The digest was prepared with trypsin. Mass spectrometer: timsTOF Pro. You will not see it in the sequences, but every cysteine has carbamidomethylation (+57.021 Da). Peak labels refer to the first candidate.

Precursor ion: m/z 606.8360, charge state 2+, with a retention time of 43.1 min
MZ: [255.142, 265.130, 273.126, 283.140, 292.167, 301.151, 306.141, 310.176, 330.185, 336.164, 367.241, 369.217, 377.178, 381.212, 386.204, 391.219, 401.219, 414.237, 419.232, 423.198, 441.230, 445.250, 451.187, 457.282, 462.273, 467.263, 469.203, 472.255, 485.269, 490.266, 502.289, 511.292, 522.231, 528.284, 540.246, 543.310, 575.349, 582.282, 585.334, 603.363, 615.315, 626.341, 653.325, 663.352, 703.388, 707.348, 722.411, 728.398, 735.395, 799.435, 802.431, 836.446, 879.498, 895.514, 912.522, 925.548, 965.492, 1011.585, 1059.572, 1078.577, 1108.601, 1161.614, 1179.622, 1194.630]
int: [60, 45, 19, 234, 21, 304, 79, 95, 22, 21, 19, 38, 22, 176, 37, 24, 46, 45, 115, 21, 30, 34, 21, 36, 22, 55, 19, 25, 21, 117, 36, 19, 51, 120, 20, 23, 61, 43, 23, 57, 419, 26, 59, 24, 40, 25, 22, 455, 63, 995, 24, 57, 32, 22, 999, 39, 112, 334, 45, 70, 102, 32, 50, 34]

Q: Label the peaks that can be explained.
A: 310.176 (y2+); 381.212 (y3+); 528.284 (y4+); 615.315 (y5+); 728.398 (y6+); 799.435 (y7+); 912.522 (y8+); 1011.585 (y9+); 301.151 (b3+); 414.237 (b4+); 485.269 (b5+); 292.167 (y2-H2O+); 391.219 (y7-H2O++); 283.140 (b3-H2O+); 467.263 (b5-H2O+); 419.232 (internal-ALSF)

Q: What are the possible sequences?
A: NSVLALSFAYK
Confidence: 99%
Alternatives: -

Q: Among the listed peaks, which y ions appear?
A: y2, y3, y4, y5, y6, y7, y8 and y9.

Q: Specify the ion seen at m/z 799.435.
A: m/z: 799.435 | Ion: y7+ | Description: the last 7 residues (ALSFAYK), charge 1+

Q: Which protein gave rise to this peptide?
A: Outer membrane protein beta-barrel domain-containing protein (Fjoh_0125, A5FNR0), residues 183 to 193.

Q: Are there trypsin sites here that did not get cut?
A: No site was missed.